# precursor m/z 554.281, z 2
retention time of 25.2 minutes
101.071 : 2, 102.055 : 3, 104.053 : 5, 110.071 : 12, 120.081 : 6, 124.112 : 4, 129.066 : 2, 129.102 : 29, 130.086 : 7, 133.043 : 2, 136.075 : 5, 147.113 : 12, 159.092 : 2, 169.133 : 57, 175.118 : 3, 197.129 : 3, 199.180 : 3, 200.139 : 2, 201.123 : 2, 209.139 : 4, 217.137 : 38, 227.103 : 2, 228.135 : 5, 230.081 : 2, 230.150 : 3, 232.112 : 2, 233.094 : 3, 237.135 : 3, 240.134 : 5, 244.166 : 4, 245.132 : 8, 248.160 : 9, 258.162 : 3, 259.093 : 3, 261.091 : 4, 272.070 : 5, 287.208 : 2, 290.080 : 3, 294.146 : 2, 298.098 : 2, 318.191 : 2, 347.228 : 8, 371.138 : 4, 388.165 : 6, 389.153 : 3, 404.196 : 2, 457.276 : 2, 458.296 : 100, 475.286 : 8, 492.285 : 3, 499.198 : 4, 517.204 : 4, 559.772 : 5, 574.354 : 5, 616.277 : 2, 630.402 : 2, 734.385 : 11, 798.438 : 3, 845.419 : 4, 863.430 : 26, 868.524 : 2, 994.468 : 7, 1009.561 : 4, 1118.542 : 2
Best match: LMEC(+57.02)VQVTK
Confidence: 99%
Could also be: none
Modifications: carbamidomethylation on C4
Chemical formula: C46H82N12O15S2
Theoretical neutral mass: 1106.5464 Da
Matched intensity: 41%
Cleavages seen: 8 of 8
Protein: ATP-dependent 6-phosphofructokinase, muscle type (PFKM, P08237)
Protein's organism: Homo sapiens
Order not shown by the fragments: none
Peaks accounted for: 101.071 (immonium Q) | 102.055 (immonium E) | 104.053 (immonium M) | 129.102 (y(1)-H2O) | 130.086 (y(1)-NH3) | 133.043 (immonium C(cam)) | 147.113 (y(1)) | 217.137 (a(2)) | 230.150 (y(2)-H2O) | 245.132 (b(2)) | 248.160 (y(2)) | 347.228 (y(3)) | 388.165 (internal-C(+57.02)VQ) | 457.276 (y(4)-H2O) | 475.286 (y(4)) | 517.204 (internal-EC(+57.02)VQ) | 574.354 (y(5)) | 734.385 (y(6)) | 845.419 (y(7)-H2O) | 863.430 (y(7)) | 994.468 (y(8))

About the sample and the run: This one is from Homo sapiens. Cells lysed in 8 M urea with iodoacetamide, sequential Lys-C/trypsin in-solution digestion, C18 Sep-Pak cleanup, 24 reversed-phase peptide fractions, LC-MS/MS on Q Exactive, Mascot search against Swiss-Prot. Experimental condition: run type: fraction series; strain: MHCC97H; material: cells; health: hepatocellular carcinoma; method: Q Exactive, data-dependent LC-MS/MS. Note that fragmentation was by HCD.